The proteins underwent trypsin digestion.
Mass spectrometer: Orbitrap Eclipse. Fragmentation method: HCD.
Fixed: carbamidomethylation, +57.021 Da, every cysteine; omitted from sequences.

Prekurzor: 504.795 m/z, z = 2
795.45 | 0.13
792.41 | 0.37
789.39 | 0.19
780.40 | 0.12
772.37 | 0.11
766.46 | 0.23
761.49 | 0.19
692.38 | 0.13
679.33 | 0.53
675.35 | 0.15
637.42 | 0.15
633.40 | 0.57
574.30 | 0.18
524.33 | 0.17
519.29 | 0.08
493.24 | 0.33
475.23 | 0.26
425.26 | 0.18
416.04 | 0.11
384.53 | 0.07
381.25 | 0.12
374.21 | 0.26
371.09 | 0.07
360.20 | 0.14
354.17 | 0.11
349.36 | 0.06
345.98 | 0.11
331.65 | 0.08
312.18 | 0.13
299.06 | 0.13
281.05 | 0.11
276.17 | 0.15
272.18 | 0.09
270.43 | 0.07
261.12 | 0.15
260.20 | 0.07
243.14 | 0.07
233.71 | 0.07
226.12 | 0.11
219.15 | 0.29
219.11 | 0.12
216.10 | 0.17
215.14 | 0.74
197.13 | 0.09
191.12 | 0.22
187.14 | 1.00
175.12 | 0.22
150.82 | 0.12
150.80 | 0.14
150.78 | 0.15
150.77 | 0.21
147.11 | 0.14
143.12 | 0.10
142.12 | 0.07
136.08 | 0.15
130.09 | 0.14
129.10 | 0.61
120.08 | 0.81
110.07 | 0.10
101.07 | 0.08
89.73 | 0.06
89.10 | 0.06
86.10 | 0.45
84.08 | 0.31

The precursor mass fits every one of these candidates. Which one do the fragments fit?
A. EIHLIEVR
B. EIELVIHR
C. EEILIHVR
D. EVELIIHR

B - EIELVIHR. b and y ions matched to peaks: 3 for A, 7 for B, 3 for C and 3 for D.

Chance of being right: 99%
Fragment matches:
| m/z | ion |
|---|---|
| 175.12 | y1 |
| 312.18 | y2 |
| 425.26 | y3 |
| 524.33 | y4 |
| 637.42 | y5 |
| 766.46 | y6 |
| 243.14 | b2 |
| 354.17 | b3-H2O |
| 215.14 | a2 |
| 86.10 | imm L/I |
| 110.07 | imm H |